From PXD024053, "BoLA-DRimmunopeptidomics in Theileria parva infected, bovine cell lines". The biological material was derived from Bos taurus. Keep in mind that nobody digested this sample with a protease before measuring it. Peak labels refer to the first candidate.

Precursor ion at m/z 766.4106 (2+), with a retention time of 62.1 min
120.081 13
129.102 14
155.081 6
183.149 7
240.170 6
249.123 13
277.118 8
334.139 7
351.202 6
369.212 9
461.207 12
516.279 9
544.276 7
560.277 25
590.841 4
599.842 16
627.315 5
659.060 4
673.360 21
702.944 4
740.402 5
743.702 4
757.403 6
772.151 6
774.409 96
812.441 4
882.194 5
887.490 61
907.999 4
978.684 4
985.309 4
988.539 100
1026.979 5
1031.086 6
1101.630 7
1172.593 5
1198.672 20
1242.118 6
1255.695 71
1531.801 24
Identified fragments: 461.207 y4, 560.277 y5, 673.360 y6, 774.409 y7, 887.490 y8, 988.539 y9, 1101.630 y10, 1198.672 y11, 599.842 y11 2+, 1255.695 y12, 277.118 b2, 334.139 b3, 544.276 b5, 590.841 y11-H2O 2+, 627.315 b6-H2O, 740.402 b7-H2O, 249.123 a2, 516.279 a5, 757.403 precursor-H2O 2+, 1531.801 precursor, 155.081 internal-GP, 369.212 internal-GPIT, 120.081 immonium F
Best match: FEGPITITIVNRDG
Chance of being right: 0.99
Modified residues: none; Theoretical neutral mass: 1530.8042 Da; Error: +1.6 ppm; Matched intensity: 85%; Protein's organism: Bos taurus; Precursor neutral mass: 1530.807 Da; Residues whose order the peaks leave open: F1-E2, N11-G14